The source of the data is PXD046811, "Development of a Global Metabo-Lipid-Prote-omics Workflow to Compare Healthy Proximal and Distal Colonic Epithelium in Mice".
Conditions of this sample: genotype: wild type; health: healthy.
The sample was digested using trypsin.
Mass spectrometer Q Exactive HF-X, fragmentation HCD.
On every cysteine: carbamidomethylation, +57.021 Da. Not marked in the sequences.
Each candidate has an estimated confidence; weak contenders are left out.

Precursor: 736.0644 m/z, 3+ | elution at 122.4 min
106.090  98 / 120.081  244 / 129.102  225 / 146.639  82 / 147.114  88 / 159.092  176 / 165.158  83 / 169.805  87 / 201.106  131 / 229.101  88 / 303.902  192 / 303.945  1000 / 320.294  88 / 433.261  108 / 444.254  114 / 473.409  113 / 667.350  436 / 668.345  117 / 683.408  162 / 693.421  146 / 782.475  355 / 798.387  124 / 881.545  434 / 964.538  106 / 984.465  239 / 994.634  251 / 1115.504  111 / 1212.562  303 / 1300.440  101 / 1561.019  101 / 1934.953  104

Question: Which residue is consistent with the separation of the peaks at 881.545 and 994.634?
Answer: Observed 113.089, residue mass 113.084, matched to leucine or isoleucine (L/I).

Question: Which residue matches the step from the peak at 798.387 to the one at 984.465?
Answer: Observed 186.078, residue mass 186.079, matched to tryptophan (W).

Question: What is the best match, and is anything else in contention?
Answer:
  KLLQEAVVLPMWMPEFFK: very high

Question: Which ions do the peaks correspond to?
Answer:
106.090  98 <?> / 120.081  244 <imm(F)> / 129.102  225 <y1-H2O+> / 146.639  82 <?> / 147.114  88 <y1+> / 159.092  176 <imm(W)> / 165.158  83 <?> / 169.805  87 <?> / 201.106  131 <internal PM-CO> / 229.101  88 <internal PM> / 303.902  192 <?> / 303.945  1000 <?> / 320.294  88 <?> / 433.261  108 <?> / 444.254  114 <?> / 473.409  113 <?> / 667.350  436 <y5+> / 668.345  117 <?> / 683.408  162 <b6+> / 693.421  146 <?> / 782.475  355 <b7+> / 798.387  124 <y6+> / 881.545  434 <b8+> / 964.538  106 <?> / 984.465  239 <y7+> / 994.634  251 <b9+> / 1115.504  111 <y8+> / 1212.562  303 <y9+> / 1300.440  101 <?> / 1561.019  101 <?> / 1934.953  104 <?>

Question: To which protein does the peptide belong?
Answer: Katanin p60 ATPase-containing subunit A1 (Katna1, Q9WV86), residues 219 to 236.

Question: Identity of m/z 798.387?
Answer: The peak at m/z 798.387 is assigned to y6+, which represents the last 6 residues (MPEFFK), charge 1+.